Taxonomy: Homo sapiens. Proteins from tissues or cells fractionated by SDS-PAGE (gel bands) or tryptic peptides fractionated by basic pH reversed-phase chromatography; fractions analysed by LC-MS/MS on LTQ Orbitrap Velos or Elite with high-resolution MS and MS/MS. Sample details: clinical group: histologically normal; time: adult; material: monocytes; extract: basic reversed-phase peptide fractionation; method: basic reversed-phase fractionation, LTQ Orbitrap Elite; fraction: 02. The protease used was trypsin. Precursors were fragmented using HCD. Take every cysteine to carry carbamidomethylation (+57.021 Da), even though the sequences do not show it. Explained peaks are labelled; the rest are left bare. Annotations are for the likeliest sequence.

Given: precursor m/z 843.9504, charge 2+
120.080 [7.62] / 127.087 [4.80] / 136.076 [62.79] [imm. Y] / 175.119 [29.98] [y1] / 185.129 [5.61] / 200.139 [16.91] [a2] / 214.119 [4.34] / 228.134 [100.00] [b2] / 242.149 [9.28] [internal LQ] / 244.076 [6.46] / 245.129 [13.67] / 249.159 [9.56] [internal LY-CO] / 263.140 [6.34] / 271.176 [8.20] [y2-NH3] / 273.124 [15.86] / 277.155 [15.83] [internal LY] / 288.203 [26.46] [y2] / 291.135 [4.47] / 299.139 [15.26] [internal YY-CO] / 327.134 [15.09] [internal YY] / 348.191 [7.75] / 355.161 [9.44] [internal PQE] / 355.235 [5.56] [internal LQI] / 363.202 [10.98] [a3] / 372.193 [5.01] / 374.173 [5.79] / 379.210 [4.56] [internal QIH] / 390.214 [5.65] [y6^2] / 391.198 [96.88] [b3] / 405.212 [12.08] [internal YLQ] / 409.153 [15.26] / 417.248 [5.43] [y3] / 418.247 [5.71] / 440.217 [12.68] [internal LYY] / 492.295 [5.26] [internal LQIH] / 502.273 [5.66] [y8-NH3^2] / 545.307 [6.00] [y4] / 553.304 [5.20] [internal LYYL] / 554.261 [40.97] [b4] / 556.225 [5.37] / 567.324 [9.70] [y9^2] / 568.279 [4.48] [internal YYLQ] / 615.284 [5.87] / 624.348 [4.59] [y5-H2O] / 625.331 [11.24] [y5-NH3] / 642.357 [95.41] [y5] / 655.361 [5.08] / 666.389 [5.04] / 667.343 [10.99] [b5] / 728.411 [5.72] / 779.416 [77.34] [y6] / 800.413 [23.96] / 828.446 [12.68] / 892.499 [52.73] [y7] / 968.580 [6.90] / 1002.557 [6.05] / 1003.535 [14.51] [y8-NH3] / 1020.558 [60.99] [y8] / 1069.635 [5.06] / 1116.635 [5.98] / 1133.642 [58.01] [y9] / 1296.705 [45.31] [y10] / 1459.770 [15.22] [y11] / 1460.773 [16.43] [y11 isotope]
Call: (+43.01)-ALYYLQIHPQELR (prob. 99%)
Formula: C78H119N21O21
Precursor mass error: -1.6 ppm
Bond coverage: 11 of 12
Protein's organism: Homo sapiens
Measured neutral mass: 1685.886 Da
Residues the ladder does not order: A1-L2